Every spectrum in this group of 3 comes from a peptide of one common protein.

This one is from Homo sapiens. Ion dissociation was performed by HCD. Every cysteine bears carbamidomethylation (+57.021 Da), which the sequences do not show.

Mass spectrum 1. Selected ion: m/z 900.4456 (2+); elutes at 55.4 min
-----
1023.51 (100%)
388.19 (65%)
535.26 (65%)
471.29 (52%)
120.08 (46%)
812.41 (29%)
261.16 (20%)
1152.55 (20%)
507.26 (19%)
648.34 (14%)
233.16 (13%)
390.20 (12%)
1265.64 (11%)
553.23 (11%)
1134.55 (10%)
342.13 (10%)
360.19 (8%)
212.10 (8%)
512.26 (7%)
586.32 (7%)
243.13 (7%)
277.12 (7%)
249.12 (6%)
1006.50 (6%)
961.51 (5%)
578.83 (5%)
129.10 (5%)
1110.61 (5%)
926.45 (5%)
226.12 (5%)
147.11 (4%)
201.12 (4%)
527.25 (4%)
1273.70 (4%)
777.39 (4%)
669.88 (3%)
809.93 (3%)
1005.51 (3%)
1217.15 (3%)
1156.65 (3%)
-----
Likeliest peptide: (pyro)-QYLFLEPNPEDPLNK
Conf.: 0.99
Peak identities: imm F at 120.08; y1-H2O at 129.10; y1 at 147.11; internal PN at 212.10; internal LE at 243.13; y2 at 261.16; internal PED at 342.13; a3 at 360.19; b3 at 388.19; internal FLE at 390.20; y4 at 471.29; a4 at 507.26; y9^2 at 512.26; b4 at 535.26; internal PNPED at 553.23; y5 at 586.32; b5 at 648.34; b6 at 777.39; y7 at 812.41; y8 at 926.45; y9-NH3 at 1006.50; y9 at 1023.51; y10-H2O at 1134.55; y10 at 1152.55; y11 at 1265.64

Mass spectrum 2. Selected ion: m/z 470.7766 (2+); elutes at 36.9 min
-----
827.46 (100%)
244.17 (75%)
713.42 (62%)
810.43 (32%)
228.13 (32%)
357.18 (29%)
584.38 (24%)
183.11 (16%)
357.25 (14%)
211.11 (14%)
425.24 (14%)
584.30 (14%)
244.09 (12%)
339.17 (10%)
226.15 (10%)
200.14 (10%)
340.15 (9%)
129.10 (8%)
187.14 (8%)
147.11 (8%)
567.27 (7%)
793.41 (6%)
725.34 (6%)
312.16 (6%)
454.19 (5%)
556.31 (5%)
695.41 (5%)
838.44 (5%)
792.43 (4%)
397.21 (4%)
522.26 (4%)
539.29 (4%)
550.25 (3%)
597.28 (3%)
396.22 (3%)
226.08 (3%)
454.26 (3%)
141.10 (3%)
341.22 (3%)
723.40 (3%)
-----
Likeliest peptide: INELNLPK
Conf.: 0.99
Peak identities: y1-H2O at 129.10; y1 at 147.11; a2 at 200.14; b2-NH3 at 211.11; internal NE-H2O at 226.08; y2-H2O at 226.15; b2 at 228.13; internal NE at 244.09; y2 at 244.17; b3-H2O at 339.17; b3-NH3 at 340.15; internal LNL at 341.22; b3 at 357.18; y3 at 357.25; y4-NH3 at 454.26; a5 at 556.31; b5-NH3 at 567.27; b5 at 584.30; y5 at 584.38; y6-H2O at 695.41; y6 at 713.42; y7-NH3 at 810.43; y7 at 827.46

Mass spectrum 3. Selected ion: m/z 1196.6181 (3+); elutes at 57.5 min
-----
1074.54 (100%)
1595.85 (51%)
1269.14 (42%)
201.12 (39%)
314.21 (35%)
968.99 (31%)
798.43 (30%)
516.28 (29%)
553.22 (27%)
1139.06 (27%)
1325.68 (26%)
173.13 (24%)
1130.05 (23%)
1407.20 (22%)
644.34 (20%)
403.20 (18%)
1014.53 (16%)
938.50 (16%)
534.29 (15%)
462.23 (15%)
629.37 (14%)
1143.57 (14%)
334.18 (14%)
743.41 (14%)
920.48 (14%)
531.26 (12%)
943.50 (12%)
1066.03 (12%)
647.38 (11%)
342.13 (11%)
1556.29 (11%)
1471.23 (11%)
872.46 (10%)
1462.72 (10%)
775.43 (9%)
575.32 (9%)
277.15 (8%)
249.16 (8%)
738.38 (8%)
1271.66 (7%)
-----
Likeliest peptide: SIIYGLQYLFLEPNPEDPLNKEAAEVLQNNR
Conf.: 0.99
Peak identities: a2 at 173.13; b2 at 201.12; internal IY-CO at 249.16; internal IY at 277.15; b3 at 314.21; internal IYG at 334.18; internal PED at 342.13; internal YGLQ at 462.23; b5-H2O at 516.28; y4 at 531.26; b5 at 534.29; internal PNPED at 553.22; b6-H2O at 629.37; y5 at 644.34; b6 at 647.38; y6 at 743.41; b7 at 775.43; y14^2 at 798.43; y7 at 872.46; b8-H2O at 920.48; b8 at 938.50; y8 at 943.50; y17^2 at 968.99; y9 at 1014.53; y19-NH3^2 at 1066.03; y19^2 at 1074.54; y20-H2O^2 at 1130.05; y20^2 at 1139.06; y10 at 1143.57; y22^2 at 1269.14; y11 at 1271.66; y23^2 at 1325.68; y24^2 at 1407.20; y25-NH3^2 at 1462.72; y25^2 at 1471.23; y27^2 at 1556.29; y14 at 1595.85

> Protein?
NEDD8-conjugating enzyme Ubc12 (UBE2M, P61081).

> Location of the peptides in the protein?
INELNLPK (38-45), SIIYGLQYLFLEPNPEDPLNKEAAEVLQNNR (127-157), QYLFLEPNPEDPLNK (133-147).

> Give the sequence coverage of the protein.
39 of 183 residues covered (21%).